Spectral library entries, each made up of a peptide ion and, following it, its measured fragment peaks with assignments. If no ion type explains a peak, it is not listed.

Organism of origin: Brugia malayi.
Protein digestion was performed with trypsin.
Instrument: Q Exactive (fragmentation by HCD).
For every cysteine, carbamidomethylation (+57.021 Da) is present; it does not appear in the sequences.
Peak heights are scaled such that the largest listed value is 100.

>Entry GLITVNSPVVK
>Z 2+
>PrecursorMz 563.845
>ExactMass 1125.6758
mz, height [%], label
129.102, 40.06, y1-H2O
130.086, 29.91, y1-NH3
143.118, 97.41, a2
147.113, 49.63, y1
171.112, 36.40, b2
228.170, 5.67, y2-H2O
246.181, 34.62, y2
266.149, 9.08, internal SPV-H2O
281.124, 6.09, internal NSP-H2O
284.160, 16.98, internal SPV
284.196, 15.61, b3
296.196, 19.71, internal PVV
299.134, 12.28, internal NSP
315.165, 5.49, internal TVN
357.249, 29.30, a4
367.233, 13.22, b4-H2O
385.244, 13.23, b4
398.203, 8.92, internal VNSP
402.197, 5.85, internal TVNS
442.301, 47.56, y4
466.301, 9.27, b5-H2O
469.785, 4.60, y9-H2O^2
478.791, 10.10, y9^2
529.333, 15.54, y5
554.837, 4.60, p-H2O^2
643.376, 55.37, y6
742.444, 47.24, y7
843.491, 100.00, y8
956.576, 12.37, y9
$$$$
How sure: 99%

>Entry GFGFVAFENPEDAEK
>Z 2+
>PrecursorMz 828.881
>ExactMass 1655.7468
mz, height [%], label
102.055, 3.37, imm. E
120.080, 100.00, imm. F
129.102, 9.27, y1-H2O
130.086, 6.54, y1-NH3
143.117, 2.66, internal VA-CO
147.112, 9.98, y1
159.076, 2.33, internal DA-CO
171.112, 2.32, internal VA
177.101, 53.91, a2
187.071, 2.67, internal DA
191.117, 8.75, internal AF-CO
199.107, 6.38, internal PE-CO
205.096, 32.42, b2
212.102, 2.75, internal NP
219.112, 3.63, internal AF
226.081, 2.31, internal EN-H2O
227.102, 9.53, internal PE
244.091, 3.63, internal EN
249.122, 2.82, internal FE-CO
258.144, 6.74, y2-H2O
262.117, 27.54, b3
276.154, 3.37, y2
277.117, 3.96, internal FE
304.164, 5.96, internal GFV
324.118, 2.80, internal PED-H2O
341.144, 1.90, internal ENP
342.128, 21.09, internal PED
347.190, 7.68, y3
381.191, 16.16, a4
391.160, 2.31, internal FEN
409.185, 8.42, b4
413.164, 5.28, internal PEDA
462.218, 9.22, y4
480.258, 9.83, a5
508.253, 6.00, b5
542.207, 3.95, internal PEDAE
551.295, 4.77, a6
561.276, 2.40, b6-H2O
579.289, 4.40, b6
591.257, 2.00, y5
670.300, 2.52, y6-H2O
688.311, 23.11, y6
802.353, 13.02, y7
819.873, 2.18, p-H2O^2
931.397, 8.11, y8
1078.464, 19.60, y9
1149.501, 28.22, y10
1248.570, 10.33, y11
$$$$
How sure: 99%